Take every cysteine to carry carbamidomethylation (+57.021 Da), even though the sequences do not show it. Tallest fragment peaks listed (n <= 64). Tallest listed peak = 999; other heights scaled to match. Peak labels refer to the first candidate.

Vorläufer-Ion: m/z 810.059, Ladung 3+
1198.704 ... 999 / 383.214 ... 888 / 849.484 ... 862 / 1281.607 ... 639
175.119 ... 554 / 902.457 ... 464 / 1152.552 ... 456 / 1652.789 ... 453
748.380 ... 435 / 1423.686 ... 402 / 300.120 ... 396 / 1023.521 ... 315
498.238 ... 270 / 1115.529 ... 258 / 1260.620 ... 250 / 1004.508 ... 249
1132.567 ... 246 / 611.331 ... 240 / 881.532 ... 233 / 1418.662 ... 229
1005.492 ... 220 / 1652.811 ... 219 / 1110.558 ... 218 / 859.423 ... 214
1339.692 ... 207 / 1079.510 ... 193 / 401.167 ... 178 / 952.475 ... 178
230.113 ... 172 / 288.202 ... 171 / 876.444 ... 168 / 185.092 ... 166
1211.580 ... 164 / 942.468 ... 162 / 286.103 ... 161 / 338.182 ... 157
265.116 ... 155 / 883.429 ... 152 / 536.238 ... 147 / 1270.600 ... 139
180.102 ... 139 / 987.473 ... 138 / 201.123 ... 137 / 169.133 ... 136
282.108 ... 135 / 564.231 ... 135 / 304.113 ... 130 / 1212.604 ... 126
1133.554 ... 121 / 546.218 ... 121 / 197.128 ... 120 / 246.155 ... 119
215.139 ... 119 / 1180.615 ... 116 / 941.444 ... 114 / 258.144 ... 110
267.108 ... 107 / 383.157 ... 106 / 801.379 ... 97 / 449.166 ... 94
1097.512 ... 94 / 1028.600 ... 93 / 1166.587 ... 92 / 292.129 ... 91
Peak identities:
  175.119 y1
  246.155 y2
  383.214 y3
  498.238 y4
  611.331 y5
  748.380 y6
  876.444 y7
  1004.508 y8
  1132.567 y9
  1260.620 y10
  1423.686 y11
  1652.789 y13
  883.429 y14++
  197.128 b2
  1005.492 b9
  1115.529 y9-NH3
  859.423 b8-H2O
  987.473 b9-H2O
  169.133 a2
  282.108 internal PSD-H2O
  286.103 internal SDT-H2O
  300.120 internal PSD
  304.113 internal SDT
  401.167 internal PSDT
  564.231 internal PSDTY
Top candidate: VPSDTYITQYQQQQHLDHAR (confidence 0.99)
Explained intensity: 44% | Cleavages seen: 14 of 19 | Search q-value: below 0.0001 | Source protein: Pyruvate kinase (A0A5K4EZZ9) | Protein positions: 5-24 | Species: Schistosoma mansoni | Observed mass: 2427.155 Da

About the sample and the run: Sample from Schistosoma mansoni. The sample: material: male posterior third (back end); time: adult, 45 days after mouse infection; sex: male. Digestion was done with trypsin.